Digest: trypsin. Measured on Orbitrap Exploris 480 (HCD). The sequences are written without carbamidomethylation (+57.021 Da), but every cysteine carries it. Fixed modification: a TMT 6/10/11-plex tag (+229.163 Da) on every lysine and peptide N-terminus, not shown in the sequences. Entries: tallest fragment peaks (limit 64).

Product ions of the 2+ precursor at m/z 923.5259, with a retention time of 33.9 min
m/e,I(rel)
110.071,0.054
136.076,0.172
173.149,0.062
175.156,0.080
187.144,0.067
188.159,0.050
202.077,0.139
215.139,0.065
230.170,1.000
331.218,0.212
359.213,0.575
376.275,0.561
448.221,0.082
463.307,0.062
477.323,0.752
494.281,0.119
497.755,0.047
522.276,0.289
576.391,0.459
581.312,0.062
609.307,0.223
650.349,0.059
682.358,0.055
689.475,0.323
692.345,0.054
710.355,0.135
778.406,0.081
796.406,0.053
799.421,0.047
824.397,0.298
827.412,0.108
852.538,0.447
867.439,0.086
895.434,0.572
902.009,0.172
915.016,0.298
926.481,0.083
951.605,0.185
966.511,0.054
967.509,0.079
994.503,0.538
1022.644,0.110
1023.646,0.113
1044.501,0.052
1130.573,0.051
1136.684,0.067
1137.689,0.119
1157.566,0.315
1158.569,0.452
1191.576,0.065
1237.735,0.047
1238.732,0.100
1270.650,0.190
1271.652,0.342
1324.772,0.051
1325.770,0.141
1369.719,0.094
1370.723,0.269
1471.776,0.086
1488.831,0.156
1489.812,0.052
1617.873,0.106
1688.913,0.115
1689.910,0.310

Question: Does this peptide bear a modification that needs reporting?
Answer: Negative.

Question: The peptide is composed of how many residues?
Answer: 12 residues in total.

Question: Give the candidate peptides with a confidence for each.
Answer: EYSTNAVYLVTK (prob. 99%)

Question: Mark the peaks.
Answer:
* 376.275 = y1 +K
* 477.323 = y2 +T
* 576.391 = y3 +V
* 689.475 = y4 +L
* 852.538 = y5 +Y
* 951.605 = y6 +V
* 1022.644 = y7 +A
* 1136.684 = y8 +N
* 1237.735 = y9 +T
* 1324.772 = y10 +S
* 359.213 = b1 +E
* 522.276 = b2 +Y
* 609.307 = b3 +S
* 710.355 = b4 +T
* 824.397 = b5 +N
* 895.434 = b6 +A
* 994.503 = b7 +V
* 1157.566 = b8 +Y
* 1270.650 = b9 +L
* 1369.719 = b10 +V
* 692.345 = b4-H2O
* 331.218 = a1
* 494.281 = a2
* 581.312 = a3
* 682.358 = a4
* 796.406 = a5
* 867.439 = a6
* 966.511 = a7
* 915.016 = precursor-NH3++
* 448.221 = internal-NAVY
* 136.076 = imm Y
* 230.170 = intact tag
* 1023.646 = y7 isotope
* 1158.569 = b8 isotope